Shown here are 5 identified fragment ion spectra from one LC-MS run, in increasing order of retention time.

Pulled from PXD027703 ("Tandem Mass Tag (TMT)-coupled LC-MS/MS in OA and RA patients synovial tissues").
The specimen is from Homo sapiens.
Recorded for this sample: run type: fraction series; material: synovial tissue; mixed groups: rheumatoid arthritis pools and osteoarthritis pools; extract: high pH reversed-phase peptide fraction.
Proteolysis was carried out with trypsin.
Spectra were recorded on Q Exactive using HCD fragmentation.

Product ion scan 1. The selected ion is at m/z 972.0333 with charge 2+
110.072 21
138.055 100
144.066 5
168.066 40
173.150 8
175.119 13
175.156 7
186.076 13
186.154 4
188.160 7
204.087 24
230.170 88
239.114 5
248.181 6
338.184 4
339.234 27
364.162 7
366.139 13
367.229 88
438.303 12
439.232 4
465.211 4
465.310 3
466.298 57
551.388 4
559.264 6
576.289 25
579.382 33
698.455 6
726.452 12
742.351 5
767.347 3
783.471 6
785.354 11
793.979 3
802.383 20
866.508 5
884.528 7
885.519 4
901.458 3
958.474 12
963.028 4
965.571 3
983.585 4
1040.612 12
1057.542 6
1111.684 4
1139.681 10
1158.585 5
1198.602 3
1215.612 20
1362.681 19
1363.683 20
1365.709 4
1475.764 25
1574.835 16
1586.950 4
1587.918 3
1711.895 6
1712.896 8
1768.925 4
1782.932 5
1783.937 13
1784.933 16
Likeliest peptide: [TMT6plex]-HVLFGTVGVPEHTYR via the M+2 peak (confident)
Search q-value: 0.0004
Assigned peaks: 110.072 imm. H, 175.119 y1, 230.170 tag ion, 239.114 internal-HT, 338.184 y2, 339.234 a1, 364.162 internal-PEH, 367.229 b1, 438.303 a2, 439.232 y3, 465.211 internal-PEHT, 466.298 b2, 551.388 a3, 559.264 y4-NH3, 576.289 y4, 579.382 b3, 698.455 a4, 726.452 b4, 783.471 b5, 785.354 y6-NH3, 802.383 y6, 866.508 b6-H2O, 884.528 b6, 901.458 y7, 958.474 y8, 965.571 b7-H2O, 983.585 b7, 1040.612 b8, 1057.542 y9, 1111.684 a9, 1139.681 b9, 1158.585 y10, 1215.612 y11, 1362.681 y12, 1363.683 y12 iso1, 1475.764 y13, 1574.835 y14

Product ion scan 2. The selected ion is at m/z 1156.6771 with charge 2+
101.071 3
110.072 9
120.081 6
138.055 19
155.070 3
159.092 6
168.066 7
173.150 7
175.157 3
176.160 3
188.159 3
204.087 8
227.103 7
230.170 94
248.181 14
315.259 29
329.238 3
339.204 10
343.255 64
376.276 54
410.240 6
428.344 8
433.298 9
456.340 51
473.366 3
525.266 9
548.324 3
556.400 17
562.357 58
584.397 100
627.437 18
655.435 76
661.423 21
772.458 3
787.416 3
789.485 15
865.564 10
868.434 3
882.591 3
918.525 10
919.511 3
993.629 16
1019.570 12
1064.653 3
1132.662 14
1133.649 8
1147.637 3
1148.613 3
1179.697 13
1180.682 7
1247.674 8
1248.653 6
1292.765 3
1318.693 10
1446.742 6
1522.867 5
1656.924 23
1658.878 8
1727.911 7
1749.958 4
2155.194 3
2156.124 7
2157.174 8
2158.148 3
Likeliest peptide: [TMT6plex]-LLQAPLQADLTEQVWK[TMT6plex] via the M+1 peak (confident)
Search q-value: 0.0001
Assigned peaks: 101.071 imm. Q, 159.092 imm. W, 230.170 tag ion, 315.259 a1, 339.204 internal-PLQ, 343.255 b1, 376.276 y1, 410.240 internal-LQAP, 428.344 a2, 456.340 b2, 525.266 internal-PLQAD, 556.400 a3, 562.357 y2, 584.397 b3, 627.437 a4, 655.435 b4, 661.423 y3, 772.458 y4-NH3, 789.485 y4, 865.564 b6, 918.525 y5, 919.511 y14-H2O²⁺, 993.629 b7, 1019.570 y6, 1064.653 b8, 1132.662 y7, 1179.697 b9, 1247.674 y8, 1292.765 b10, 1522.867 b12, 1656.924 y12

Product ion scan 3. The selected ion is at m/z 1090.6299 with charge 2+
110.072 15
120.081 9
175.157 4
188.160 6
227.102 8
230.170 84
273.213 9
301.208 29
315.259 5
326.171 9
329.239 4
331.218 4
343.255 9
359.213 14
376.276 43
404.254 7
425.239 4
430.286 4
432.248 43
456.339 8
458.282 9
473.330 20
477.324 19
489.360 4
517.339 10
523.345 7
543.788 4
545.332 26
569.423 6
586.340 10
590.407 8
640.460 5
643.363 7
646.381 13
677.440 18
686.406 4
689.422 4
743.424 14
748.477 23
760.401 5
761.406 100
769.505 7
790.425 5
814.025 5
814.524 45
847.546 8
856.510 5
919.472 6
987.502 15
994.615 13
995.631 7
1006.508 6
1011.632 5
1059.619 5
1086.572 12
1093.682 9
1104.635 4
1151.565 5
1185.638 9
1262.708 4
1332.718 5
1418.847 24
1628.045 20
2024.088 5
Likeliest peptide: [TMT6plex]-AMITDPEVVFVASLTK[TMT6plex] via the M+1 peak (confident)
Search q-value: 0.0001
Assigned peaks: 120.081 imm. F, 227.102 internal-PE, 230.170 tag ion, 273.213 a1, 301.208 b1, 326.171 internal-PEV, 376.276 y1, 404.254 a2, 425.239 internal-PEVV, 432.248 b2, 477.324 y2, 517.339 a3, 545.332 b3, 590.407 y3, 646.381 b4, 677.440 y4, 748.477 y5, 761.406 b5, 847.546 y6, 987.502 b7, 994.615 y7, 1086.572 b8, 1093.682 y8, 1185.638 b9, 1332.718 b10, 1418.847 y11

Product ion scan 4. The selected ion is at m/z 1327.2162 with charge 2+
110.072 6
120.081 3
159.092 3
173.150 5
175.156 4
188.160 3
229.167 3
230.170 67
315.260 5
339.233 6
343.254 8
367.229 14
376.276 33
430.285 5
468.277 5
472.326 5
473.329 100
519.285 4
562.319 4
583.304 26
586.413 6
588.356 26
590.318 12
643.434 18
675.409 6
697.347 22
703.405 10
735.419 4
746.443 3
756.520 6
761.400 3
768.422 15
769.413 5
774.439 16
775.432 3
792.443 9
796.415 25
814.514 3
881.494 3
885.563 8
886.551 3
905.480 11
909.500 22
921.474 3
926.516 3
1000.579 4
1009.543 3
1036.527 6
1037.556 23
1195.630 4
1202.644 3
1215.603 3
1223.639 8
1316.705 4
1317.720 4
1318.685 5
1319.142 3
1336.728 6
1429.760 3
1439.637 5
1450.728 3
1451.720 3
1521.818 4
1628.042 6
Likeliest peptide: [TMT6plex]-HTDNVIQWLNAMDEIGLPK[TMT6plex] via the M+1 peak (confident)
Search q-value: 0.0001
Assigned peaks: 110.072 imm. H, 159.092 imm. W, 230.170 tag ion, 339.233 a1, 367.229 b1, 376.276 y1, 468.277 b2, 473.329 y2, 583.304 b3, 586.413 y3, 643.434 y4, 697.347 b4, 756.520 y5, 761.400 b11²⁺, 768.422 a5, 796.415 b5, 885.563 y6, 909.500 b6, 1000.579 y7, 1037.556 b7, 1223.639 b8, 1316.705 y10, 1317.720 parent-H2O²⁺, 1336.728 b9

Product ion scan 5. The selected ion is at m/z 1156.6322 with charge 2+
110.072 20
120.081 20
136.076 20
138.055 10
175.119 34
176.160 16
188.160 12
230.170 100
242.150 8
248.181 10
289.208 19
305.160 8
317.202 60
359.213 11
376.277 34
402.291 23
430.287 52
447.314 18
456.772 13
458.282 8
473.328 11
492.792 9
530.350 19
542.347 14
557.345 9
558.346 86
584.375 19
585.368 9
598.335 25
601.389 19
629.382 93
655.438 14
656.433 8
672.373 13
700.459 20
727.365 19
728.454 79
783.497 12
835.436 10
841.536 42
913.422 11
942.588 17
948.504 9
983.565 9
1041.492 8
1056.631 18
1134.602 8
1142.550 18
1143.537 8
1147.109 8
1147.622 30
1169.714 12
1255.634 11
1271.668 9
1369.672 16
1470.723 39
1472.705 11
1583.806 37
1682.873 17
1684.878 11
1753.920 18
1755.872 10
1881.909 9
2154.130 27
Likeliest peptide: [TMT6plex]-SLQAVITNLTQGEEYLFR via the M+1 peak (confident)
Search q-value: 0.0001
Assigned peaks: 120.081 imm. F, 136.076 imm. Y, 175.119 y1, 230.170 tag ion, 242.150 internal-LQ, 289.208 a1, 305.160 y2-NH3, 317.202 b1, 402.291 a2, 430.287 b2, 530.350 a3, 558.346 b3, 598.335 y4, 601.389 a4, 629.382 b4, 700.459 a5, 728.454 b5, 841.536 b6, 942.588 b7, 1041.492 y8, 1056.631 b8, 1142.550 y9, 1147.622 parent-NH3²⁺, 1169.714 b9, 1255.634 y10, 1369.672 y11, 1470.723 y12, 1583.806 y13, 1682.873 y14, 1753.920 y15